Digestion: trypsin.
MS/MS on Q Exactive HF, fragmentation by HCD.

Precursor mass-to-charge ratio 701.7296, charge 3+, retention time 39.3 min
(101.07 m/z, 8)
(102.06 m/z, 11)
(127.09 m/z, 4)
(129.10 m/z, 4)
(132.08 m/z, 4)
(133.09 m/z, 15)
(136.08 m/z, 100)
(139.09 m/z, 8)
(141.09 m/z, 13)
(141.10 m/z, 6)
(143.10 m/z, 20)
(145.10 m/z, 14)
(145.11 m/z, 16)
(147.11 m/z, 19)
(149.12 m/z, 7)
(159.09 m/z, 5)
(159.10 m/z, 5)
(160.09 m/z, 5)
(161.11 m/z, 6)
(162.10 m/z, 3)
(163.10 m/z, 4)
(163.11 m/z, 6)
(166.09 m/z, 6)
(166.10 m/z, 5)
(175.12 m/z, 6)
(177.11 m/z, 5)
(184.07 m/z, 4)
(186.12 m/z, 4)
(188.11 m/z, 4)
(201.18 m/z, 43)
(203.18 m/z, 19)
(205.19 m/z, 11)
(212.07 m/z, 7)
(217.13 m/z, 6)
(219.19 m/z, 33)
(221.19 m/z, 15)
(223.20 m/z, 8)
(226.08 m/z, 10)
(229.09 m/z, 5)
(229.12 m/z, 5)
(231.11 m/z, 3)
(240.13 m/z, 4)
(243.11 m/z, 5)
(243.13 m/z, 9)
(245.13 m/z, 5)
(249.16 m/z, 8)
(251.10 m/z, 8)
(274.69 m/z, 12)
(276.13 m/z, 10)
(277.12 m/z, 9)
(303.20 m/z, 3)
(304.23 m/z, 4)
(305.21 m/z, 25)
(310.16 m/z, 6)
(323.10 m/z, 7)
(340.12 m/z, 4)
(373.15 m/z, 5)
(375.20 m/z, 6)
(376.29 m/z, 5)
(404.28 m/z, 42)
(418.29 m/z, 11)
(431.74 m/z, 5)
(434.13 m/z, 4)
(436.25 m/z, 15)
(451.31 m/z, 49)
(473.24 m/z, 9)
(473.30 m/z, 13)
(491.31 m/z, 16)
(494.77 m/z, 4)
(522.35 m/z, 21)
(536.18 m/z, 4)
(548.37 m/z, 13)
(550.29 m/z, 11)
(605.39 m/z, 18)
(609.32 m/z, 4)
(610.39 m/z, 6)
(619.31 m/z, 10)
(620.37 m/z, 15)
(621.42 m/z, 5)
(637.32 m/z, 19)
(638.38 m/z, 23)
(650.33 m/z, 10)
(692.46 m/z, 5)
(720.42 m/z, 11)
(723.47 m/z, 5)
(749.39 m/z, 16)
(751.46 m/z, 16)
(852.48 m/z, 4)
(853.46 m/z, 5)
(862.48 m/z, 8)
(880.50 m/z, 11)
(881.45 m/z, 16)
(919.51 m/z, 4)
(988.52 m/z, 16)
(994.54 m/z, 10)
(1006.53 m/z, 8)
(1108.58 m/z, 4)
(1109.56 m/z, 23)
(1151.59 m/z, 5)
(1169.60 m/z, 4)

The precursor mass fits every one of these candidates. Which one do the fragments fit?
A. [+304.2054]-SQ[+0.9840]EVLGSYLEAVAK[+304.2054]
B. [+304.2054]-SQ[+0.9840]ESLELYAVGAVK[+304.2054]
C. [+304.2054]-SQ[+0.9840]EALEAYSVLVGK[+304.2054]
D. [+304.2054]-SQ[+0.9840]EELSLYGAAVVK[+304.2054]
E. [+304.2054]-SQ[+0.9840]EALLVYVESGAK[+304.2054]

A, which is [+304.2054]-SQ[+0.9840]EVLGSYLEAVAK[+304.2054].

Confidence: strong
Annotated peaks: y1 at 451.31, y2 at 522.35, y3 at 621.42, y4 at 692.46, b3 at 650.33, b4 at 749.39, b5 at 862.48, b6 at 919.51, b7 at 1006.53, b8 at 1169.60, b7-H2O at 988.52, b8-H2O at 1151.59, imm E at 102.06, imm Y at 136.08, whole tag at 305.21